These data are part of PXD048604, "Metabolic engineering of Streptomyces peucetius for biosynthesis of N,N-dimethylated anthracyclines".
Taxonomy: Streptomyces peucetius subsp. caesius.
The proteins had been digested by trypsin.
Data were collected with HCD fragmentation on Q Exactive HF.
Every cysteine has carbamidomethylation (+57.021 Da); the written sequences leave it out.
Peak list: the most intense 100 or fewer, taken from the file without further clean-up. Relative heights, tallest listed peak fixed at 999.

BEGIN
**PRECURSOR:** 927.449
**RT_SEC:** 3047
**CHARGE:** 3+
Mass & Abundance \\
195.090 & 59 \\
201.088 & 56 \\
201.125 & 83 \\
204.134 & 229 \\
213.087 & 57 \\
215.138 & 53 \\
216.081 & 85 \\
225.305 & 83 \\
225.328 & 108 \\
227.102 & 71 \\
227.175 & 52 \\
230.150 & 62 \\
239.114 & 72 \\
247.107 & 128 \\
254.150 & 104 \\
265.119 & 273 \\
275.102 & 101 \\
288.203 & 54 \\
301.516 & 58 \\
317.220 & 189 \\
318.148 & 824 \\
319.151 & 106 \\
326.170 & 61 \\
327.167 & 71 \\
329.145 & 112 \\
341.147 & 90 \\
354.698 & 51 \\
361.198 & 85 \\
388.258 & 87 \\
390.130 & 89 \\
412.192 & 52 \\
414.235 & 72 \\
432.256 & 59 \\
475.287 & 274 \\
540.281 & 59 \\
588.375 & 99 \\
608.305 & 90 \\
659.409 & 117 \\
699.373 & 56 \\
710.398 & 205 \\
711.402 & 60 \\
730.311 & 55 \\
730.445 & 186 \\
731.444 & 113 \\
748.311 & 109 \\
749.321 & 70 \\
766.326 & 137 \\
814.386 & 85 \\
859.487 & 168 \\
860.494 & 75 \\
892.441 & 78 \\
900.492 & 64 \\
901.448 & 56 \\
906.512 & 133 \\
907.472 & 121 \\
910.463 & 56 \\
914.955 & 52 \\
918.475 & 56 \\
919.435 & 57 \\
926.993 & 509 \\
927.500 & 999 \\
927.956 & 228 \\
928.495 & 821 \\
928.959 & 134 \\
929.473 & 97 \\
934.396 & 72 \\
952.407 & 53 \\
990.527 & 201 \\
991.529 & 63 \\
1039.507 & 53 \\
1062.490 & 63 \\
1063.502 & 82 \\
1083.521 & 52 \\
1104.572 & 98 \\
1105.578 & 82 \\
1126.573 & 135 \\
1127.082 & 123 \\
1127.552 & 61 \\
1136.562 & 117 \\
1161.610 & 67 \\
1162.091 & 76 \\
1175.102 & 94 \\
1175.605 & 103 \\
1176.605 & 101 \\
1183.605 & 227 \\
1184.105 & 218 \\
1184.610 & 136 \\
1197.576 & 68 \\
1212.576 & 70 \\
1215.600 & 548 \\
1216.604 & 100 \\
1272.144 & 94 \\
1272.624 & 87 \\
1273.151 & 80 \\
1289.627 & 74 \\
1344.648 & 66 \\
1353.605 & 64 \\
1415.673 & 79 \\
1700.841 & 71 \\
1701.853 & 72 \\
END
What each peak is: 204.134 y2, 265.119 a2, 275.102 b2-H2O, 317.220 y3, 341.147 int(PEN), 388.258 y4, 390.130 b3-H2O, 475.287 y5, 588.375 y6, 659.409 y7, 730.445 y8, 731.444 y8 iso1, 748.311 b6-H2O, 749.321 b6-H2O iso1, 766.326 b6, 859.487 y9, 860.494 y9 iso1, 914.955 y18++, 934.396 b7-H2O, 952.407 b7, 990.527 y10, 991.529 y10 iso1, 1062.490 b8-H2O, 1063.502 b8-H2O iso1, 1104.572 y11, 1105.578 y11 iso1, 1136.562 y21++, 1272.624 y13-NH3, 1700.841 y17, 1701.853 y17 iso1
Proposed sequence: EYDTKEWKPENANANMEAAISALGK [0.99]
PTMs: none
Formula: C120H186N32O42S
Monoisotopic mass: 2779.3123 Da
Share of listed intensity explained: 27%
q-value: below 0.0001
Observed mass: 2779.325 Da